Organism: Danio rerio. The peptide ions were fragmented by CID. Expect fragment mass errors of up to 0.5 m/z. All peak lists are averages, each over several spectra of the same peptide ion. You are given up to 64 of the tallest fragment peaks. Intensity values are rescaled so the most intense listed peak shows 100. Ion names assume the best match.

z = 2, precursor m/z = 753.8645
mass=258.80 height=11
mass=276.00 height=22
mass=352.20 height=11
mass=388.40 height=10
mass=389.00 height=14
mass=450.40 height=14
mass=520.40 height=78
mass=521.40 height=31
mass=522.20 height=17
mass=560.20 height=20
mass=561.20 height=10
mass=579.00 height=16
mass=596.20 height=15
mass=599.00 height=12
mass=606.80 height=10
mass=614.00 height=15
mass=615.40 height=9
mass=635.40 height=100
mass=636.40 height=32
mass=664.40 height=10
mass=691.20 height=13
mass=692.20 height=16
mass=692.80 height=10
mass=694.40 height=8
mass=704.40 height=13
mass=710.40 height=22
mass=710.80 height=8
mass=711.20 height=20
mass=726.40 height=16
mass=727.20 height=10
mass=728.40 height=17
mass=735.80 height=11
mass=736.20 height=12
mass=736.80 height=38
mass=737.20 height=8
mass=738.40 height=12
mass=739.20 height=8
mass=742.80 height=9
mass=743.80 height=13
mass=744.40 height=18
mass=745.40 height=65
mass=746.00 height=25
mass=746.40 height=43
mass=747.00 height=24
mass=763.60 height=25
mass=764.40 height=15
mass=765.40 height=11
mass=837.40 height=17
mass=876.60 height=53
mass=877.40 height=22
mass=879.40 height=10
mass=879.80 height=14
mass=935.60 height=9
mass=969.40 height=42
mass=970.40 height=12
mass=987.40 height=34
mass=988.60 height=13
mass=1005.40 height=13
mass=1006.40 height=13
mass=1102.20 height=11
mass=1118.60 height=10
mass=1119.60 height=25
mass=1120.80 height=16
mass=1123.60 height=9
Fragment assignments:
mz,ion
635.40,y5
520.40,y4
876.60,y7
987.40,b9
636.40,y5 13C
521.40,y4 13C
1119.60,y9
763.60,y6
877.40,y7 13C
710.40,y12^2
744.40,b7
726.40,b7-H2O
764.40,y6 13C
1118.60,b10
Proposed sequence: SGNENELKDMITR
Chance of being right: 99%
Runners-up: none close
Monoisotopic mass: 1505.7144 Da | Intensity explained: 38% | Backbone bonds with an ion: 7 of 12